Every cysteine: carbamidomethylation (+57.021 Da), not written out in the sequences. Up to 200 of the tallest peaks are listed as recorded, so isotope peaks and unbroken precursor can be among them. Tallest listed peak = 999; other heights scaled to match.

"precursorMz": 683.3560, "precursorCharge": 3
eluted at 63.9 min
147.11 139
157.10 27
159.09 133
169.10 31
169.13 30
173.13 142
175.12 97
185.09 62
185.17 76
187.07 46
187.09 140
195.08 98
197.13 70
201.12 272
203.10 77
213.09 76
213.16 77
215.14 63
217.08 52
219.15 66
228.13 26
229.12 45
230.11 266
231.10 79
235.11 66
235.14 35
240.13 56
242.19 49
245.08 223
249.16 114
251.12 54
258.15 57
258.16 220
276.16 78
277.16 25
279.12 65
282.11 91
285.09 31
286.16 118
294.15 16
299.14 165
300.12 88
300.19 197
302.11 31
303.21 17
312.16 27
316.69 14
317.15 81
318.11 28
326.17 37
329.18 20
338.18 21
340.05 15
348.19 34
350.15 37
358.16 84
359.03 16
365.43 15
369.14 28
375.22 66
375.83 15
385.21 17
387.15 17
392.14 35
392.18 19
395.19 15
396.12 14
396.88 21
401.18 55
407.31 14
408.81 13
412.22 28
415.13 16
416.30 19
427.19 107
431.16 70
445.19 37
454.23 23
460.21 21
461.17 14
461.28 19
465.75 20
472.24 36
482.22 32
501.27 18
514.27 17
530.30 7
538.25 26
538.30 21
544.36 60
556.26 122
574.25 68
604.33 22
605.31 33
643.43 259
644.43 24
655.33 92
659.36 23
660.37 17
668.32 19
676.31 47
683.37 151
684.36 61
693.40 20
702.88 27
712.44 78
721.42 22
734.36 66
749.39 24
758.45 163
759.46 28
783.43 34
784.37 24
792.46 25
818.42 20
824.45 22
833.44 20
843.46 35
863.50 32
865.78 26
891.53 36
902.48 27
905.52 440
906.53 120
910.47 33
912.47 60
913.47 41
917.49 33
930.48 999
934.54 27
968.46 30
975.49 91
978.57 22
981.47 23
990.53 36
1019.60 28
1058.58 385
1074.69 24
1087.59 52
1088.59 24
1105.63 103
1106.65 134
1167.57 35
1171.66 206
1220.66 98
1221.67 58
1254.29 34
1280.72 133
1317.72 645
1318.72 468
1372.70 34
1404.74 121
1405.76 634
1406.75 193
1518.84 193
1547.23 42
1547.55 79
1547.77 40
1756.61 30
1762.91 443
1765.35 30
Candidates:
1) VWDEISFIKPVETEVEK (prob. 0.99)
Theoretical neutral mass: 2047.0514 Da
Explained intensity: 36%
Cleavages seen: 13 of 16
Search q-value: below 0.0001
From protein: Cytoplasmic filament protein A (cfpA, Q9RR47)
Protein positions: 469-485
Order not fixed by the main ion series: V1-W2, S6-F7, T13-E14
Ions assigned: y1+ 147.11; imm. W 159.09; y2-H2O+ 258.15; a2+ 258.16; y2+ 276.16; y2+ iso1 277.16; b2+ 286.16; PVE internal 326.17; ISF internal 348.19; DEI internal 358.16; y3+ 375.22; b3+ 401.18; WDE internal 431.16; DEIS internal 445.19; ISFI internal 461.28; y8++ 465.75; PVETE internal 556.26; y5+ 605.31; PVETEV internal 655.33; y6+ 734.36; y14++ 824.45; y7+ 833.44; y8-H2O+ 912.47; y8-H2O+ iso1 913.47; y8+ 930.48; y9+ 1058.58; y10+ 1171.66; y12+ 1405.76; y12+ iso1 1406.75; y13+ 1518.84; y15+ 1762.91
Probable co-eluting peptide: TQSIVISPDSIFDVQIKR, charge 3, m/z 682.71; its peaks: y1+ 175.12; b2+ 230.11; y2+ 303.21; b3+ 317.15; y3+ 416.30; y4+ 544.36; y5+ 643.43; y6+ 758.45; y7+ 905.52; y9+ 1105.63; y10+ 1220.66; y11+ 1317.72

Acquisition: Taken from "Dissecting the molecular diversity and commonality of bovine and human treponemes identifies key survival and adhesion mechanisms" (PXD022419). The sample: organism: Treponema phagedenis; material: cell pellet. The protease here was trypsin. Data were collected on Q Exactive.